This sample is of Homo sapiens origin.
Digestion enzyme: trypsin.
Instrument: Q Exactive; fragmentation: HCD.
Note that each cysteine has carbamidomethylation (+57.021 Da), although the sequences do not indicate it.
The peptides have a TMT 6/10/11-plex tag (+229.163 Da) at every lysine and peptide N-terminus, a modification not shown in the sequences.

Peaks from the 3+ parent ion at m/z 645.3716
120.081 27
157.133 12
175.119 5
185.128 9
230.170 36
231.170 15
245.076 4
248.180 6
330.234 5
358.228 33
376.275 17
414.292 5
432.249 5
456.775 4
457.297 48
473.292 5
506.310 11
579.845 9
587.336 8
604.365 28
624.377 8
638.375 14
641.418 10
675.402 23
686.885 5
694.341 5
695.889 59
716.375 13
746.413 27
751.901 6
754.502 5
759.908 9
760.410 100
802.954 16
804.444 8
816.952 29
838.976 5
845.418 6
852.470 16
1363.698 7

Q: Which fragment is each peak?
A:
120.081: imm(F)
157.133: internal-IA-CO
185.128: internal-IA
230.170: tag ion
231.170: y2
245.076: internal-DE
330.234: a1
358.228: b1
457.297: b2
473.292: internal-KD
587.336: b3-NH3
604.365: b3
638.375: b7++
675.402: b4
686.885: b8-H2O++
695.889: b8++
716.375: internal-ENKD
751.901: b9-NH3++
760.410: b9++
804.444: b5
816.952: b10++
852.470: b11++

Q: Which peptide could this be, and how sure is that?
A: QVFAENKDEIALV
ID confidence: very high

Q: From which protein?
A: X-ray repair cross-complementing protein 5 (XRCC5, P13010), residues 45 to 57.